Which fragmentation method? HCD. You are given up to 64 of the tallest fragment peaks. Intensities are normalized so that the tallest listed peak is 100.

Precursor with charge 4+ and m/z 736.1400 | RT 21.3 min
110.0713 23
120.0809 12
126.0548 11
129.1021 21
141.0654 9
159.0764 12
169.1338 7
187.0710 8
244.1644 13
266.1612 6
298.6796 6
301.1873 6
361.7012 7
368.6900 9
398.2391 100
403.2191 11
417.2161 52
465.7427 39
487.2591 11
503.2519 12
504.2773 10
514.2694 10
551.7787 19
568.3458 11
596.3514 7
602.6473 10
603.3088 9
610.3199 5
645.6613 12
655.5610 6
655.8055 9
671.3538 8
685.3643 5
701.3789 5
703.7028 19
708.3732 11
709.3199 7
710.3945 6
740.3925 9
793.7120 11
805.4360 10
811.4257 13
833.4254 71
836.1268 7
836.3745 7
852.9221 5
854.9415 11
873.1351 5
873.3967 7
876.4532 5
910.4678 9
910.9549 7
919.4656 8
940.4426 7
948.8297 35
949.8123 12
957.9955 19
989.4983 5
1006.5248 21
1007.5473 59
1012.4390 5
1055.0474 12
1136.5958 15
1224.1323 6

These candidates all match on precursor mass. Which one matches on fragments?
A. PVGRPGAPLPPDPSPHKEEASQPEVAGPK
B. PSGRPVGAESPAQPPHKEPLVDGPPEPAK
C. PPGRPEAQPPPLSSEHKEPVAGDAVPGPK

Answer: C, PPGRPEAQPPPLSSEHKEPVAGDAVPGPK. The counts of b and y ions that match are 4 for A, 5 for B and 23 for C.

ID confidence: strong
Peak annotations: 244.1644: y2, 301.1873: y3, 398.2391: y4, 568.3458: y6, 740.3925: y8, 811.4257: y9, 1007.5473: y11, 504.2773: y11²⁺, 1136.5958: y12, 701.3789: y14²⁺, 852.9221: y17²⁺, 957.9955: y19²⁺, 1006.5248: y20²⁺, 671.3538: y20³⁺, 1055.0474: y21²⁺, 703.7028: y21³⁺, 948.8297: y28³⁺, 833.4254: b8, 417.2161: b8²⁺, 465.7427: b9²⁺, 514.2694: b10²⁺, 602.6473: b17³⁺, 645.6613: b18³⁺, 129.1021: y1-H2O, 361.7012: y8-H2O²⁺, 805.4360: a8, 159.0764: internal DA-CO, 187.0710: internal DA, 266.1612: internal HK, 110.0713: imm. H